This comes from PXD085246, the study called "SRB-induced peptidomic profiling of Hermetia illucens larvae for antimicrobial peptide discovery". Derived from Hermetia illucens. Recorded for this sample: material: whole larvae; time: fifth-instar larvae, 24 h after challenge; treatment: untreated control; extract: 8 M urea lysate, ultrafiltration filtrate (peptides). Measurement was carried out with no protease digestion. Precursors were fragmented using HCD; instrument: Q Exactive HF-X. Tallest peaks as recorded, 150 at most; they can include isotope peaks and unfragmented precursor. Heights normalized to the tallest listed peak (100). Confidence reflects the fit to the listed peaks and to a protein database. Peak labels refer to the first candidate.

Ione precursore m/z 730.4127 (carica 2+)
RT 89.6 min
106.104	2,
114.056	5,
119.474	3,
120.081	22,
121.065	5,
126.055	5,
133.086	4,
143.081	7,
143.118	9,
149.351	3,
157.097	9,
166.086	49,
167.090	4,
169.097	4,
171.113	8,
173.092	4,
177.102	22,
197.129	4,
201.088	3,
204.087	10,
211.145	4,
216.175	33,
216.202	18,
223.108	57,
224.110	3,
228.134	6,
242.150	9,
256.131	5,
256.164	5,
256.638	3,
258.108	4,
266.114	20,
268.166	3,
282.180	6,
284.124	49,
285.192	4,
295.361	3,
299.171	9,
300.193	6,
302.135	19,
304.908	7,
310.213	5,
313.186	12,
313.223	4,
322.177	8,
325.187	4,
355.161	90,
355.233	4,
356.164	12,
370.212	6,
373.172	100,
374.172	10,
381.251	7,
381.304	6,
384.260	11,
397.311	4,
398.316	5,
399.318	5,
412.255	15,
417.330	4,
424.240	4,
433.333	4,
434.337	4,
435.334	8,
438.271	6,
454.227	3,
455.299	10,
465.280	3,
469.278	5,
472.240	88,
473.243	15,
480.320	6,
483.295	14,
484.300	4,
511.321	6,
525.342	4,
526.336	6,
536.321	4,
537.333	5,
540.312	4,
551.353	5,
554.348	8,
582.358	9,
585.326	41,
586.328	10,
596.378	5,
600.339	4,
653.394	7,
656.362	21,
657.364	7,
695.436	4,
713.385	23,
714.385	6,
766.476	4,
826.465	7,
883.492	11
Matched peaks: {"166.086": "y1", "223.108": "y2", "322.177": "y3", "114.056": "b1", "201.088": "b2", "302.135": "b3", "373.172": "b4", "472.240": "b5", "585.326": "b6", "656.362": "b7", "713.385": "b8", "826.465": "b9", "883.492": "b10", "284.124": "b3-H2O", "355.161": "b4-H2O", "454.227": "b5-H2O", "173.092": "a2", "143.081": "AA internal", "143.118": "AV-CO internal", "157.097": "VG internal", "171.113": "AV internal", "228.134": "GLG internal", "242.150": "LAG internal", "256.164": "LAA internal", "299.171": "AGLG internal", "313.186": "GLAA internal", "355.233": "AVLA internal", "120.081": "immonium F", "167.090": "y1 iso1", "224.110": "y2 iso1", "356.164": "b4-H2O iso1", "374.172": "b4 iso1", "473.243": "b5 iso1", "586.328": "b6 iso1", "657.364": "b7 iso1", "714.385": "b8 iso1"}
Best hit: (ac)-ASTAVLAGLGLAAVGF - 0.99
Monoisotopic mass: 1458.8082 Da | Cleavages seen: 13 of 15 | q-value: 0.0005 | Source protein: J domain-containing protein (HERILL_LOCUS2139, A0A7R8UDU9) | Position in protein: 2-17 | Residues whose order the peaks leave open: L11-A13